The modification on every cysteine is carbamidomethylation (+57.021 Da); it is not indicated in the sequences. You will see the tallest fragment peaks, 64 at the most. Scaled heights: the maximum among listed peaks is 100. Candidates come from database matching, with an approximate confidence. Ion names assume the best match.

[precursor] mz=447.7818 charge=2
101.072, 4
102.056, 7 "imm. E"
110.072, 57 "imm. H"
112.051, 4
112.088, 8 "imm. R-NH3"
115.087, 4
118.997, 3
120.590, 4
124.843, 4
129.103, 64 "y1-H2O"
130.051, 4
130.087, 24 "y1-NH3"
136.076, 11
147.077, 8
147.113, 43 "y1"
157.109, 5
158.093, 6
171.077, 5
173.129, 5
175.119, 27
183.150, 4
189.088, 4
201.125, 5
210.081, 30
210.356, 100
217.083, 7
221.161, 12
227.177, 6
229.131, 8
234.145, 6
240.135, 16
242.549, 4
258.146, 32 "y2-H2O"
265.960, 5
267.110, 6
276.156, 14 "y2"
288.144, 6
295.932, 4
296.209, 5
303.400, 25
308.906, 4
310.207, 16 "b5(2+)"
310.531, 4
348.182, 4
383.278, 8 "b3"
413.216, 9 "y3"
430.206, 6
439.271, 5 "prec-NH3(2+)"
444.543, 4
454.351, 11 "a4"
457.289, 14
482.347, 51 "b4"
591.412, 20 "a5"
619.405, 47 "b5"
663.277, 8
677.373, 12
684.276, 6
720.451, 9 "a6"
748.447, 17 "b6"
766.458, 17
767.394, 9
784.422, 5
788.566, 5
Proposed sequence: RIIVHEK (90%)
Modified residues: none
Chemical formula: C40H71N13O10
Protein: aldehyde dehydrogenase (NAD(+)) (Aldh7A1, Q8SXQ1)
Position in protein: 332-338
Protein's organism: Drosophila melanogaster
Stretches of unproven order: R1-I3

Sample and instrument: Organism(s): Drosophila melanogaster. The digest was prepared with trypsin. Precursor fragmentation: HCD.